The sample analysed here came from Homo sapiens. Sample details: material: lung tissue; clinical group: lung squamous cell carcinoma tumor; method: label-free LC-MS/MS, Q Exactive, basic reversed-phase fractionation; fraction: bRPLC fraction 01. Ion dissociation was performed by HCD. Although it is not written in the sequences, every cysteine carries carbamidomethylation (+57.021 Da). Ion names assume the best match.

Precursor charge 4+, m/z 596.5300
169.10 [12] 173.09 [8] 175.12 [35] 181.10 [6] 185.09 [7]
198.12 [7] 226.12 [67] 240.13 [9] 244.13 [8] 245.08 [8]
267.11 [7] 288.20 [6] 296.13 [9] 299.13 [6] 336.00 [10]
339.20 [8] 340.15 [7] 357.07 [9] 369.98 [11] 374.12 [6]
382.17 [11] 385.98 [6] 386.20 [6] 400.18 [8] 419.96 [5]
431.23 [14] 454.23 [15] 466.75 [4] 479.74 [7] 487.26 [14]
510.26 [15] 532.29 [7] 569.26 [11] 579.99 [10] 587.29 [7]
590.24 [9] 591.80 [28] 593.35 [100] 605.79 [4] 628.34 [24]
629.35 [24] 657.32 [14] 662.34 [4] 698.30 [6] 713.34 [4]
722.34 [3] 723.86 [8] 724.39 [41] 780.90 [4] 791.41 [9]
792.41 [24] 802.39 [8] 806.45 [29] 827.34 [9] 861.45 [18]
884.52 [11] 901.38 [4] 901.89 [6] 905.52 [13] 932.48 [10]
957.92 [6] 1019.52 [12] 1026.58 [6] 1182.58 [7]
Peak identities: 169.10 AP internal; 173.09 b2; 175.12 y1; 226.12 b3-H2O; 244.13 b3; 245.08 DE internal; 288.20 y2; 296.13 SAH internal; 339.20 PQL internal; 340.15 AHM internal; 374.12 DEE internal; 431.23 y7++; 454.23 PQLD internal; 466.75 y8++; 510.26 y9++; 569.26 PQLDD internal; 591.80 y10++; 593.35 y5; 657.32 y11++; 698.30 PQLDDE internal; 724.39 y6; 861.45 y7; 901.38 y15++; 901.89 y15++ 13C; 932.48 y8; 957.92 y16++; 1019.52 y9; 1182.58 y10
Proposed peptide: ATAPQLDDEEMYSAHMPAHLR
Chance of being right: 90%
Mass error: +7.4 ppm
From protein: Marginal zone B- and B1-cell-specific protein (MZB1, Q8WU39)
Protein positions: 29-49
Species: Homo sapiens
Measured neutral mass: 2382.091 Da
Residues whose order the peaks leave open: A1-T2, P4-Q5, D7-E10, P17-H19